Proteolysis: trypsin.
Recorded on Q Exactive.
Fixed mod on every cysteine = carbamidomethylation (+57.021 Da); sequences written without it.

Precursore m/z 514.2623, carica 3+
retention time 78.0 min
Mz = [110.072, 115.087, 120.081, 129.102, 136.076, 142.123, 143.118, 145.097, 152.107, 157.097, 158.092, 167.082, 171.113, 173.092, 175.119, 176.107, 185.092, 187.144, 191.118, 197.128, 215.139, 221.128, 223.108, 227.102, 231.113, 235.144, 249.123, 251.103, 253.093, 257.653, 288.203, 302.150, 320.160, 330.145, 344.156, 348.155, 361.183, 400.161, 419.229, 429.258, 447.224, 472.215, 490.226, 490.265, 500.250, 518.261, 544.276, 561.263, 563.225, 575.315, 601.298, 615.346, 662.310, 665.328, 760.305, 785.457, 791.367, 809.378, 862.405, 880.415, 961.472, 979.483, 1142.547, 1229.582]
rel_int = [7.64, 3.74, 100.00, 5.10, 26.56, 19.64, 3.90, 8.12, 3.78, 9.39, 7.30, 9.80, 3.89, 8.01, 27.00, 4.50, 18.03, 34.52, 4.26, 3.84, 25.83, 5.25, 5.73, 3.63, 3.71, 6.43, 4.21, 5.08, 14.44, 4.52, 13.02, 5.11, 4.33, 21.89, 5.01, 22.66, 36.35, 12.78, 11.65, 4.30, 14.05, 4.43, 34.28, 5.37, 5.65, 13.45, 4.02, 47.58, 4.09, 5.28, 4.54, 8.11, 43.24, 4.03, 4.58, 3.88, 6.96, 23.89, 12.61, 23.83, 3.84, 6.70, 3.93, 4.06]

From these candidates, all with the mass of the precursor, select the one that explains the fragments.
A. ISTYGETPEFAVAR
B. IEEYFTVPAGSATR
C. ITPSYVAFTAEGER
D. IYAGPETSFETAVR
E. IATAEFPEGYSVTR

C (ITPSYVAFTAEGER).

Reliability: fairly confident
Explained peaks: 175.12 is y1, 361.18 is y3, 490.23 is y4, 561.26 is y5, 662.31 is y6, 809.38 is y7, 880.42 is y8, 979.48 is y9, 1142.55 is y10, 1229.58 is y11, 215.14 is b2, 158.09 is y1-NH3, 344.16 is y3-NH3, 472.22 is y4-H2O, 791.37 is y7-H2O, 862.41 is y8-H2O, 961.47 is y9-H2O, 197.13 is b2-H2O, 544.28 is b5-H2O, 187.14 is a2, 143.12 is int. VA-CO, 145.10 is int. TA-CO, 157.10 is int. PS-CO, 167.08 is int. PS-H2O, 171.11 is int. VA, 173.09 is int. TA, 185.09 is int. PS, 221.13 is int. FT-CO, 223.11 is int. SY-CO, 231.11 is int. FT-H2O, 249.12 is int. FT, 251.10 is int. SY, 302.15 is int. AFT-H2O, 320.16 is int. AFT, 330.15 is int. PSY-H2O, 348.16 is int. PSY, 419.23 is int. VAFT, 447.22 is int. PSYV, 518.26 is int. PSYVA, 665.33 is int. PSYVAF, 120.08 is immonium F, 136.08 is immonium Y